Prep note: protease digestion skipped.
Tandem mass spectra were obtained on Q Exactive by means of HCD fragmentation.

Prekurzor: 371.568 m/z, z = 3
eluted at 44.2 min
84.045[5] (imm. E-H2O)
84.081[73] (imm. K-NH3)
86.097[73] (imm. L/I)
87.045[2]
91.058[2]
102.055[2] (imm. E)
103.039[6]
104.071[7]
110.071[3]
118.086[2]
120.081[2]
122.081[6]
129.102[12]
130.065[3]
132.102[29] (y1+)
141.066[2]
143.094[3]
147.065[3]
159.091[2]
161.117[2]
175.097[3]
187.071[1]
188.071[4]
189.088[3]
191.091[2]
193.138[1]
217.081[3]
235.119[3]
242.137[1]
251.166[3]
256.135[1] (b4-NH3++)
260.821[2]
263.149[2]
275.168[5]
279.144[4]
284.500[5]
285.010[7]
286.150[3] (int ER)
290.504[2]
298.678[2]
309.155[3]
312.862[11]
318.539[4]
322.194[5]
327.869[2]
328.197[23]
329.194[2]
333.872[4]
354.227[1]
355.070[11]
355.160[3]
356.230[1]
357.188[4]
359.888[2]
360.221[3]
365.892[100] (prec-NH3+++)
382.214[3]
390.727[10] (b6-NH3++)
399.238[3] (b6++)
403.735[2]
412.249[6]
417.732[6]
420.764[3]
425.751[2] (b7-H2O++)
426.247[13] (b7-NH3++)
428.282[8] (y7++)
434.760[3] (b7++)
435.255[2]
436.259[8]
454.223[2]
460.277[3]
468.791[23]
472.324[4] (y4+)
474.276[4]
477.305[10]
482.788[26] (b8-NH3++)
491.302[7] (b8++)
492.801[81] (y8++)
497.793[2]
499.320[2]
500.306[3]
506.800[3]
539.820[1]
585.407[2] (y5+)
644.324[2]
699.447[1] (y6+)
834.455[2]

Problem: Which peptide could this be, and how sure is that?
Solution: KERNIRALL
P(correct): 0.99